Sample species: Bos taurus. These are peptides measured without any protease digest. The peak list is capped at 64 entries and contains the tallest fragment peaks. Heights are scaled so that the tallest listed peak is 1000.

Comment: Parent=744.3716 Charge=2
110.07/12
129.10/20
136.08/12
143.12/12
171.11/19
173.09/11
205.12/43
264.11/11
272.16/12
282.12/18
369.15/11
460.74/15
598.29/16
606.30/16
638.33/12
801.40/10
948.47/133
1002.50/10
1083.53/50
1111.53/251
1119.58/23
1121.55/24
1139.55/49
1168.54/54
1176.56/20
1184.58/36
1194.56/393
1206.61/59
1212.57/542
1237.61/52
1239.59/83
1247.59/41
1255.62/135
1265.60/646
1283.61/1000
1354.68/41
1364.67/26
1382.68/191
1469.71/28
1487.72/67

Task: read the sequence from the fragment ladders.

The precursor, m/z 744.3716 with charge state 2+, has neutral mass 1486.729 Da.

With water plus a proton (19.018) as the starting point, the y ladder from the C-terminus reads:
y2 205.12: +186.10 = possibly S + V (order not shown)
y(n) 1119.58: +914.46 = a gap (residues unknown)
y(n) 1206.61: +87.03 = S
Remaining mass between the last y ion and MH+: 281.13 = a gap (residues unknown)

Stepping through the b ions from the N-terminus, beginning from a proton (1.007):
b(n) 282.12: +281.11 = a gap (residues unknown)
b(n) 369.15: +87.03 = S
b(n) 638.33: +269.18 = possibly L/I + R (order not shown)
b(n) 801.40: +163.07 = Y
b(n) 948.47: +147.07 = F
b(n) 1111.53: +163.06 = Y
b(n) 1212.57: +101.04 = T
b(n) 1283.61: +71.04 = A
b(n) 1382.68: +99.07 = V
Step from the last b ion to MH+ less water: 87.05 = S

So far the sequence reads <gap 281.11>S<gap 269.18>YFYTAVS, with masses in place of the unread parts.

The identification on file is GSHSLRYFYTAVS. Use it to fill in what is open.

GSH weighs 281.112, for the gap of 281.11.
LR weighs 269.185, for the gap of 269.18.
The peptide's calculated mass is 1486.720 Da.

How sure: 99%
Fragment assignments:
110.07,immonium H
136.08,immonium Y
143.12,int(AV-CO)
171.11,int(AV)
173.09,int(TA)
205.12,y2
264.11,b3-H2O
272.16,int(TAV)
282.12,b3
369.15,b4
638.33,b6
801.40,b7
948.47,b8
1083.53,a9
1111.53,b9
1119.58,y9
1184.58,a10
1194.56,b10-H2O
1206.61,y10
1212.57,b10
1255.62,a11
1265.60,b11-H2O
1283.61,b11
1354.68,a12
1364.67,b12-H2O
1382.68,b12
1487.72,precursor